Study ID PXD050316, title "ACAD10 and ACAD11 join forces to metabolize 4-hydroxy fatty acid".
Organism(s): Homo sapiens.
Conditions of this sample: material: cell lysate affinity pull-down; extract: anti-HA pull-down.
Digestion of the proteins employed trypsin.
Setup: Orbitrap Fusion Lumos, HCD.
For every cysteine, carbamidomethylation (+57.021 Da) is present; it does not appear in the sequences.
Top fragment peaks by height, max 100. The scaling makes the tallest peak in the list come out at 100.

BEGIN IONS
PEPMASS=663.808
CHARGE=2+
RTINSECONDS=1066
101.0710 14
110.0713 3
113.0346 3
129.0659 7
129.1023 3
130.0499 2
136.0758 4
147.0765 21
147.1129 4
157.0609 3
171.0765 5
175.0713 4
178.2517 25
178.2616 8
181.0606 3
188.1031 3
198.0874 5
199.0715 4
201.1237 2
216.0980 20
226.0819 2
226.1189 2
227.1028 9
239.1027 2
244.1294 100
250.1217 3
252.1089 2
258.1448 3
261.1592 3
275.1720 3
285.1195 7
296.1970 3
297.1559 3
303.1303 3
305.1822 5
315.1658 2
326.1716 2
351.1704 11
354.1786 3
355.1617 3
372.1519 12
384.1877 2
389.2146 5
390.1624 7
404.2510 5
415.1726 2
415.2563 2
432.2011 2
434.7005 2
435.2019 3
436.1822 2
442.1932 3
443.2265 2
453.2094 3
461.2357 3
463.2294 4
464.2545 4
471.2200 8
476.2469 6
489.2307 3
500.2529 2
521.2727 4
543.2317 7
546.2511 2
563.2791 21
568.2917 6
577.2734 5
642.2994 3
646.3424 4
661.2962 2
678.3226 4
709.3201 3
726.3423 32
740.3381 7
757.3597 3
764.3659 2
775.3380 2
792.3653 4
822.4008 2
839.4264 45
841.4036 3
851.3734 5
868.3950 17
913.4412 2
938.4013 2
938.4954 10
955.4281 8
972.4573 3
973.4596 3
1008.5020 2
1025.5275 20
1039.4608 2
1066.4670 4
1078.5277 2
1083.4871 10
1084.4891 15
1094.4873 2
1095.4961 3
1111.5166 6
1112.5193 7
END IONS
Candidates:
  TNPEVHNYQPQ (99%)
Elemental formula: C57H83N17O20
Intensity explained: 45%
Backbone bonds with an ion: 7 of 10
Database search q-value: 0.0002
From protein: Band 4.1-like protein 4B (EPB41L4B, Q9H329)
Residues: 440-450
Protein's organism: Homo sapiens
Stretches of unproven order: T1-N2, P3-E4, V5-H6
Assignments: 101.0710 [Imm-Q]; 110.0713 [Imm-H]; 129.0659 [y1-H2O]; 130.0499 [y1-NH3]; 136.0758 [Imm-Y]; 147.0765 [y1]; 188.1031 [a2]; 198.0874 [b2-H2O]; 199.0715 [b2-NH3]; 216.0980 [b2]; 226.1189 [y2-H2O]; 227.1028 [y2-NH3]; 244.1294 [y2]; 326.1716 [int PEV]; 354.1786 [y3-H2O]; 355.1617 [y3-NH3]; 415.1726 [int HNY]; 434.7005 [y7-NH3²⁺]; 442.1932 [b4]; 463.2294 [int PEVH]; 543.2317 [int HNYQ]; 577.2734 [int PEVHN]; 661.2962 [b6-NH3]; 678.3226 [b6]; 740.3381 [int PEVHNY]; 764.3659 [a7]; 775.3380 [b7-NH3]; 792.3653 [b7]; 868.3950 [y7-NH3]; 938.4013 [b8-NH3]; 955.4281 [b8]; 1066.4670 [b9-NH3]; 1083.4871 [b9]; 1094.4873 [y9-NH3]; 1095.4961 [y9-NH3 M+1]; 1111.5166 [y9]; 1112.5193 [y9 M+1]